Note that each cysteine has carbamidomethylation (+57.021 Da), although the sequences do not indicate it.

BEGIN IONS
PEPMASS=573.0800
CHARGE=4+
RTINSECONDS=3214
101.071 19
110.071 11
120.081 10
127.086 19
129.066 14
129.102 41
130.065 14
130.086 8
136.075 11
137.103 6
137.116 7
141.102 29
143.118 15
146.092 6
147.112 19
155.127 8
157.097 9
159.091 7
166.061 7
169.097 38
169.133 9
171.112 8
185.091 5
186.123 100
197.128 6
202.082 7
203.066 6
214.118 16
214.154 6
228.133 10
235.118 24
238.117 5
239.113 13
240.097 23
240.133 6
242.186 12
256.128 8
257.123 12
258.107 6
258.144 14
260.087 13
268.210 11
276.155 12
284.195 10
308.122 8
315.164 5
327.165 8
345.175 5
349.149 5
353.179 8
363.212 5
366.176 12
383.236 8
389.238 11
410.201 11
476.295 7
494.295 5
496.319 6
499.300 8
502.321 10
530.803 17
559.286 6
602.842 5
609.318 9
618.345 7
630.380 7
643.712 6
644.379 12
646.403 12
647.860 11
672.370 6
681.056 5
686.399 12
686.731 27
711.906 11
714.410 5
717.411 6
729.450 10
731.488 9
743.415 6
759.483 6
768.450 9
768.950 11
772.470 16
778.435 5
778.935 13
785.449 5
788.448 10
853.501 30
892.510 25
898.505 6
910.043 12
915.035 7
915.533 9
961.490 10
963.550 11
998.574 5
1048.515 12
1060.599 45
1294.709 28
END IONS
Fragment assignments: y1 (147.11); y2 (276.16); y3 (389.24); y4 (502.32); y5 (630.38); y6 (729.45); y7 (892.51); y8 (963.55); y9 (1060.60); y9++ (530.80); y11 (1294.71); y11++ (647.86); y12++ (711.91); y13++ (768.45); y15++ (853.50); y16++ (910.04); b2 (214.12); y1-H2O (129.10); y1-NH3 (130.09); y2-H2O (258.14); b18-NH3++ (998.57); a2 (186.12); int IGI (284.20); int KPH (363.21); int LKPH (476.30); int PAYVQ (559.29); int PAYVQL (672.37); immonium Q (101.07); immonium H (110.07); immonium Y (136.08); y13++ M+1 (768.95)
Putative peptide: NVQQIGILKPHPAYVQLLEK picked at isotope +1, 60%; or NVQQ[+0.9840]IGILKPHPAYVQLLEK, 15%; or NVQ[+0.9840]QIGILKPHPAYVQLLEK, 15%
From protein: DNA-directed RNA polymerase, mitochondrial (POLRMT, O00411)
Protein positions: 614-633
Organism: Homo sapiens
Neutral mass: 2288.291 Da (M+1 peak)

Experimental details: The sample material stems from Homo sapiens. Conditions of this sample: strain: HEK293; material: cells; extract: total proteome; method: SILAC labelling; fraction: 06. Digestion enzyme: trypsin. The fragments were produced by HCD.